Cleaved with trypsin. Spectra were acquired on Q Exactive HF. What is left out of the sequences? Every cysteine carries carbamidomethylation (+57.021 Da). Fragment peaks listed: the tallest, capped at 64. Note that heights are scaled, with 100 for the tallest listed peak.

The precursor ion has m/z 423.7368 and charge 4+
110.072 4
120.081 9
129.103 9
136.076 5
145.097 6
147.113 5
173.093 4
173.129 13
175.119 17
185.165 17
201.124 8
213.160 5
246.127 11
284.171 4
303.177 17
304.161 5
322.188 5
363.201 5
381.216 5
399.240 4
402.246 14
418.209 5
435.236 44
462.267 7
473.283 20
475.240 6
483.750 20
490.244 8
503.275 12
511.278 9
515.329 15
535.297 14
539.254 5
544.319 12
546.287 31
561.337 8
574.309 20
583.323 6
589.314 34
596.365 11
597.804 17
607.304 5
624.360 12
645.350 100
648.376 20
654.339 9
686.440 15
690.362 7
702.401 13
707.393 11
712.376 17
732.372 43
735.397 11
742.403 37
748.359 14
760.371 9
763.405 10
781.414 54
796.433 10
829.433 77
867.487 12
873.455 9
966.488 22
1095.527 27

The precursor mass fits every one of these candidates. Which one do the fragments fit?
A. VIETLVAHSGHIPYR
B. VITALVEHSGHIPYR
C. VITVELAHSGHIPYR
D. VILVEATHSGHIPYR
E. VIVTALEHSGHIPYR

Option B. Matching b and y ions: 7 for A, 10 for B, 7 for C, 7 for D and 8 for E.

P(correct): 0.99
Peak assignments: 175.119 (y1); 435.236 (y3); 742.403 (y6); 829.433 (y7); 966.488 (y8); 483.750 (y8++); 1095.527 (y9); 597.804 (y10++); 654.339 (y11++); 213.160 (b2); 418.209 (y3-NH3); 475.240 (y8-NH3++); 185.165 (a2); 145.097 (TA-CO internal); 173.093 (TA internal); 110.072 (imm(H)); 136.076 (imm(Y))